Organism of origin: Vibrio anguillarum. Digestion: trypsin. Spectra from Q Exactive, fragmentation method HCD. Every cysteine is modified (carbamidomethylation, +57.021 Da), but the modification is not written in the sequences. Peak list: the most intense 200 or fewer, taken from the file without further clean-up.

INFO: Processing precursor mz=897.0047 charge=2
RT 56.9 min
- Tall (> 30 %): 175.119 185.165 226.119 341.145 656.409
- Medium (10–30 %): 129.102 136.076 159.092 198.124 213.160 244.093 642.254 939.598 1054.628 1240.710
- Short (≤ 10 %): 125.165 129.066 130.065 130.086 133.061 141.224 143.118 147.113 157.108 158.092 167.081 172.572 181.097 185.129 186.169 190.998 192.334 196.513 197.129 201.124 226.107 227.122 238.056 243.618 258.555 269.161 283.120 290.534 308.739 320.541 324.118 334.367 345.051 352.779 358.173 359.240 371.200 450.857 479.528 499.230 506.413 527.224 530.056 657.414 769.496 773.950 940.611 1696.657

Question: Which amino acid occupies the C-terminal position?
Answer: R (arginine).

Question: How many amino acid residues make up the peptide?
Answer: 16 amino acid residues.

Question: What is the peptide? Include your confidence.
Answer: IVPQDWDGIIPSLLAR
Reliability: very strong
Could also be: none in contention

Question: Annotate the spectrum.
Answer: y1-H2O at 157.11, y1-NH3 at 158.09, immonium W at 159.09, y1 at 175.12, a2 at 185.17, a2 13C at 186.17, b2 at 213.16, internal-PQD at 341.15, y3 at 359.24, internal-PQDW at 527.22, internal-PQDWD at 642.25, y6 at 656.41, y6 13C at 657.41, y7 at 769.50, y9 at 939.60, y10 at 1054.63, y11 at 1240.71

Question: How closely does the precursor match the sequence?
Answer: The m/z calculates to 897.0014, so the error is +3.6 ppm.

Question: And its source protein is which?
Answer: ABC transporter substrate-binding protein (EAY46_02060, A0ABR9Z093), residues 70 to 85; the same sequence is also encoded elsewhere (other genes: 2).

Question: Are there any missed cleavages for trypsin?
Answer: Missed sites: 0.